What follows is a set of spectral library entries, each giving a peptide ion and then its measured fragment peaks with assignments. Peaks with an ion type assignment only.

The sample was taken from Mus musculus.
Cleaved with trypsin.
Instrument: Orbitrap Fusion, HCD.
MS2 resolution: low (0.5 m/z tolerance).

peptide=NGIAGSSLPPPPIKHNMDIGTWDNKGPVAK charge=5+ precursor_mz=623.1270
1400.75|1 (y13)
1286.67|3 (y12 isotope)
1285.70|4 (y12)
1206.92|9 (y22^2)
1173.65|11 (y11 isotope)
1172.66|18 (y11)
1109.89|52 (y20^2)
1061.29|22 (y19^2)
1015.54|12 (y9 isotope)
1014.57|15 (y9)
891.78|14 (y16^2)
828.51|23 (y8)
804.96|84 (y22^3)
772.57|82 (y21^3)
740.22|100 (y20^3)
643.50|27 (y12^2)
599.50|18 (y6)
569.34|22 (b7-H2O)
471.32|27 (y5)
414.40|14 (y4)
396.29|11 (y4-H2O or b5-NH3)
357.32|19 (y7^2)
356.19|12 (b4)
285.19|65 (b3)
268.15|12 (b3-NH3)
267.21|12 (b3-H2O)
218.19|22 (y2)
172.08|34 (b2)
159.16|23 (imm W)
147.13|21 (y1)
129.17|48 (y1-H2O)
Confidence: 0.99

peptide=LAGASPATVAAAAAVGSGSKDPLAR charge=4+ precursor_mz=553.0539
1158.70|5 (y12 isotope)
1157.66|7 (y12)
1087.65|7 (y11 isotope)
1086.60|21 (y11)
988.55|34 (y10 isotope)
987.52|66 (y10)
930.48|17 (y9)
843.61|13 (y8)
839.39|16 (b10)
821.66|20 (y18^2)
771.18|40 (y17^2)
768.43|20 (b9)
721.65|100 (y16^2)
686.07|99 (y15^2)
669.41|45 (b8)
650.52|88 (y14^2)
614.74|59 (y13^2)
579.55|67 (y12^2)
543.99|60 (y11^2)
494.18|36 (y10^2)
457.36|34 (y4 isotope)
456.29|94 (y4)
420.44|31 (b10^2)
335.31|19 (b8^2)
285.11|27 (a4 or b7^2)
242.16|22 (b3)
214.07|31 (a3)
185.15|52 (b2)
175.12|18 (y1)
157.09|33 (a2 or y1-H2O)
Confidence: 0.99

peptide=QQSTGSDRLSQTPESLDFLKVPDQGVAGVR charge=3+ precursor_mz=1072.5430
1385.78|5 (y13)
1289.62|11 (b12)
1272.54|8 (b12-NH3)
1238.79|15 (y12)
1159.82|59 (b21^2)
1150.88|27 (b21-H2O^2)
1126.71|20 (y11 isotope)
1125.69|25 (y11)
998.58|17 (y10 isotope)
997.60|36 (y10)
964.18|9 (y18^2)
899.48|43 (y9 isotope)
898.51|100 (y9)
802.18|6 (b15^2)
693.62|10 (y13^2)
686.49|29 (y7)
563.44|9 (y11^2)
499.42|6 (y10^2)
257.09|5 (b2)
240.13|5 (b2-NH3)
175.12|7 (y1)
Confidence: 0.99

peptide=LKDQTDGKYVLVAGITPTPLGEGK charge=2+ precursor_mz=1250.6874
1703.92|3 (b16 isotope)
1702.87|3 (b16)
1685.94|3 (b16-NH3)
1615.03|3 (y16)
1602.97|7 (b15 isotope)
1601.84|9 (b15)
1452.86|6 (y15 isotope)
1451.89|9 (y15)
1432.77|13 (b13 isotope)
1431.76|16 (b13)
1361.78|32 (b12 isotope)
1360.79|48 (b12)
1353.82|22 (y14 isotope)
1352.80|26 (y14)
1241.93|100 (p-H2O^2)
1239.73|36 (y13)
1149.73|42 (b10 isotope)
1148.72|48 (b10)
1141.64|39 (y12 isotope)
1140.68|68 (y12)
1130.44|34 (y22^2 or b10-H2O)
1072.88|23 (y21^2)
1070.61|24 (y11 isotope)
1069.64|64 (y11)
1050.57|17 (b9 isotope)
1049.60|23 (b9)
900.56|45 (y9 isotope)
899.51|78 (y9)
887.47|15 (b8 isotope)
886.42|44 (b8)
799.47|32 (y8 isotope)
798.44|97 (y8)
780.48|13 (y8-H2O)
701.39|66 (y7 or b6)
601.27|26 (y6 isotope)
600.36|90 (y6)
586.36|7 (b5)
582.47|9 (y6-H2O)
391.04|7 (y4 isotope)
390.20|32 (y4)
315.15|8 (y3-H2O)
242.21|6 (b2)
204.16|19 (y2)
186.05|6 (y2-H2O)
147.17|7 (y1)
129.18|16 (y1-H2O)
Confidence: 0.99